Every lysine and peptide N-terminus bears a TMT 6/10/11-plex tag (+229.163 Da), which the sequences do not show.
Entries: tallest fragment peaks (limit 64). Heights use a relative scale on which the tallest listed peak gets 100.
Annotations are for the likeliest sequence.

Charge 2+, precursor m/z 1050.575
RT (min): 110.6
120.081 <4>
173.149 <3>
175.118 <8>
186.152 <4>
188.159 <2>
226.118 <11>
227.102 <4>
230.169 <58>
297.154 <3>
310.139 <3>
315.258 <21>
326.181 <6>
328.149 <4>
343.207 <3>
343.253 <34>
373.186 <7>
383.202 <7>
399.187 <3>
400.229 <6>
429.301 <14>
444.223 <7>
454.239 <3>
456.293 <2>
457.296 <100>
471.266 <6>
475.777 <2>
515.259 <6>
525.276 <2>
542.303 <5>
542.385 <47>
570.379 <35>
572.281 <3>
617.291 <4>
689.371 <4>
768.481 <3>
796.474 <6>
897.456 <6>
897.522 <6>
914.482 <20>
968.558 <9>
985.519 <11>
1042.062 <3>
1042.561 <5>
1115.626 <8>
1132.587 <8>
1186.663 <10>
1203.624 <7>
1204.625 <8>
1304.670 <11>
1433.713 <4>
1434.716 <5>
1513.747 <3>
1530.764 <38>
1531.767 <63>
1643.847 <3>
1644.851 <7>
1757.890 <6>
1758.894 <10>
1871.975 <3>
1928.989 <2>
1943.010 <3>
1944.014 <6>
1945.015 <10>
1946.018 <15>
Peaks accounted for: 175.118 y1, 343.207 y3, 400.229 y4, 471.266 y5, 542.303 y6, 689.371 y7, 914.482 y9, 985.519 y10, 1132.587 y11, 1203.624 y12, 1304.670 y13, 1433.713 y14, 1530.764 y15, 1643.847 y16, 1757.890 y17, 343.253 b1, 457.296 b2, 570.379 b3, 796.474 b5, 897.522 b6, 968.558 b7, 1115.626 b8, 1186.663 b9, 326.181 y3-NH3, 383.202 y4-NH3, 454.239 y5-NH3, 525.276 y6-NH3, 897.456 y9-NH3, 1513.747 y15-NH3, 315.258 a1, 429.301 a2, 542.385 a3, 768.481 a5, 1042.062 parent-NH3 2+, 226.118 int. PQ, 227.102 int. PE, 297.154 int. APQ, 310.139 int. PET-H2O, 328.149 int. PET, 373.186 int. PQF, 399.187 int. PETA, 444.223 int. FAPQ, 515.259 int. PQFAA, 572.281 int. PQFAAG, 617.291 int. PETAFA, 120.081 imm(F), 230.169 intact tag, 1042.561 parent-NH3 2+ isotope, 1204.625 y12 isotope, 1434.716 y14 isotope, 1531.767 y15 isotope, 1758.894 y17 isotope
Best candidate: LNLPETAFAPQFAAGPAR [99%]
Modified residues: only the fixed ones | Molecular formula: C94[13C]4H151N24[15N]O26 | Theoretical neutral mass: 2099.1367 Da | Share of listed intensity explained: 92% | Protein match: GM03767p (mRpL12, Q9VSR5) | Taxon: Drosophila melanogaster | Order taken from the database: P10-Q11, P16-A17

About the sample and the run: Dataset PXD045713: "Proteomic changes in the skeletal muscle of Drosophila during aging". The origin of the sample is Drosophila melanogaster. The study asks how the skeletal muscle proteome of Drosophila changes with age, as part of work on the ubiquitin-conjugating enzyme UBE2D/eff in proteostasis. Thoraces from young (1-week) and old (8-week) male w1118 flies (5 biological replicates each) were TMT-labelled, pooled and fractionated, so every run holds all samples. Experimental condition: run type: fraction series; strain: w1118; material: thorax (skeletal muscle), male; mixed conditions: age 1 week and 8 weeks; fraction: 4. Proteolytic enzyme: trypsin. Fragment spectra were generated by HCD and measured on Orbitrap Fusion.